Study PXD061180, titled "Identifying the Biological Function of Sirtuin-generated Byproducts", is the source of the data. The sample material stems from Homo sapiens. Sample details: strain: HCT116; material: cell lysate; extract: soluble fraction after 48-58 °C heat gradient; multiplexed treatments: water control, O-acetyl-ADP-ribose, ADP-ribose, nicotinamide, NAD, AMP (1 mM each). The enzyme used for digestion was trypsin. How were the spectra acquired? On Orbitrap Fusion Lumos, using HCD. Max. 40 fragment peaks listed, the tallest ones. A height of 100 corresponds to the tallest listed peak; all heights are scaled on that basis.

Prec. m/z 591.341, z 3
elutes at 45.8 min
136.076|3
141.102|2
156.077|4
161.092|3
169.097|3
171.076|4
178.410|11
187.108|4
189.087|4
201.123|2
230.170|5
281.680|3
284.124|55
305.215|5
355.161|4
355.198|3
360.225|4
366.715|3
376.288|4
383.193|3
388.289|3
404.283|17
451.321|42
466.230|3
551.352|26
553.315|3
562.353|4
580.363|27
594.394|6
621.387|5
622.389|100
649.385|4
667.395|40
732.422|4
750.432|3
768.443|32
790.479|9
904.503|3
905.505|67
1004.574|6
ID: (tmtpro)-VFAPADVTSEK(tmtpro)
Match confidence: confident, 99%
Modifications: a TMTpro tag on the N-terminus and a TMTpro tag on K11
Calculated mass: 1771.0013 Da
Backbone bonds with an ion: 9 of 10
Organism: Homo sapiens
Neutral mass: 1771.001 Da
Cleavage: one end was not made by the enzyme
Ion assignments:
* 141.102 = internal AP-28
* 161.092 = internal TS-28
* 169.097 = internal AP
* 171.076 = internal TS-18
* 189.087 = internal TS
* 201.123 = internal VT
* 281.680 = y2-18^2+
* 284.124 = internal PAD
* 305.215 = cleaved tag
* 355.161 = internal APAD
* 376.288 = a1
* 383.193 = internal PADV
* 404.283 = b1
* 451.321 = y1
* 551.352 = b2
* 562.353 = y2-18
* 580.363 = y2
* 594.394 = a3
* 622.389 = b3
* 649.385 = y3-18
* 667.395 = y3
* 750.432 = y4-18
* 768.443 = y4
* 790.479 = b5
* 905.505 = b6
* 1004.574 = b7